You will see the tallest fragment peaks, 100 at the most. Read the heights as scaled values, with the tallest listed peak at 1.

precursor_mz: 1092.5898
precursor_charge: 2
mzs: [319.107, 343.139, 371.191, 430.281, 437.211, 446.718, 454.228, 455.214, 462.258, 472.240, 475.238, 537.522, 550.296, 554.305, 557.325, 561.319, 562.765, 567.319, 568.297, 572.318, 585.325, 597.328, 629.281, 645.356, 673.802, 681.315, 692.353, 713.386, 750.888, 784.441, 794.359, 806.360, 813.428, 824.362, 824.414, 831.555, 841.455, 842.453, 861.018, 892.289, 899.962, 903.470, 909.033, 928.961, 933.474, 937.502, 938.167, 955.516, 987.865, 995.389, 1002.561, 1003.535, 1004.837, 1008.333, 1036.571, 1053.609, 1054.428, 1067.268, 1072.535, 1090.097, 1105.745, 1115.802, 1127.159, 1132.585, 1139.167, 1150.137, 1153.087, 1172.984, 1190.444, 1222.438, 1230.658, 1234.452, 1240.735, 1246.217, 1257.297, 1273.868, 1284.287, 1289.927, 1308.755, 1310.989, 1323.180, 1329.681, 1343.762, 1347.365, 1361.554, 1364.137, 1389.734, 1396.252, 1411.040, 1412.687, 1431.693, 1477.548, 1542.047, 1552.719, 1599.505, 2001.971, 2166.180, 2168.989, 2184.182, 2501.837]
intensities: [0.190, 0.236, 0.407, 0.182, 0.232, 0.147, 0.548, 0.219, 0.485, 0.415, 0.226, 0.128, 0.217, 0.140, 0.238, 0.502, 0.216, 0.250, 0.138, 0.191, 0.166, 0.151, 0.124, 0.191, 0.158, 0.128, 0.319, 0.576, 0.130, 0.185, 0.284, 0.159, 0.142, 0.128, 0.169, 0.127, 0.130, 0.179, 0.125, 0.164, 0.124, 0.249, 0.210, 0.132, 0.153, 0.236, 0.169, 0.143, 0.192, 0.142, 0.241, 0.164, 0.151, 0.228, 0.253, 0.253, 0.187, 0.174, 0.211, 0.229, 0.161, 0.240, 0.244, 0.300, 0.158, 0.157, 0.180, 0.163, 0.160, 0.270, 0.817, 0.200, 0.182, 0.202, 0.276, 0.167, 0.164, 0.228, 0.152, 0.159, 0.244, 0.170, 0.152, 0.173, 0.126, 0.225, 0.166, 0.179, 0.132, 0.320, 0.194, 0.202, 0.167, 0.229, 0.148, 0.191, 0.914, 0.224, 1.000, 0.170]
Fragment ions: 462.258 is y_4 | 561.319 is y_5 +V | 903.470 is y_9 | 1002.561 is y_10 +V | 1230.658 is y_12 +VE | 1343.762 is y_13 +L | 371.191 is b_3 +QIE | 472.240 is b_4 +T | 585.325 is b_5 +L | 713.386 is b_6 +Q | 841.455 is b_7 +Q | 1053.609 is b_9 +LV | 454.228 is b_4-H2O | 455.214 is b_4-NH3 | 567.319 is b_5-H2O | 568.297 is b_5-NH3 | 824.414 is b_7-NH3 | 937.502 is b_8-NH3 | 1036.571 is b_9-NH3 | 2184.182 is precursor
Peptide matches: {"QIETLQQLVEVDGGIVSEVK": "99%"}
Mods: none
Theoretical neutral mass: 2183.1685 Da
Precursor mass error: -1.6 ppm
Intensity explained: 32%
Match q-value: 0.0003
Organism: Homo sapiens
Precursor neutral mass: 2183.165 Da
Order taken from the database: Q1-E3, D12-I15, S17-K20

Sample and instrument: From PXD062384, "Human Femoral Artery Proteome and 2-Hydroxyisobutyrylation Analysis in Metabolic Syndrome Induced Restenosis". Material from Homo sapiens was analysed. The digesting enzyme was trypsin. Which instrument? timsTOF Pro. Processing: isotope clusters collapsed and converted to charge 1; other peaks left as measured.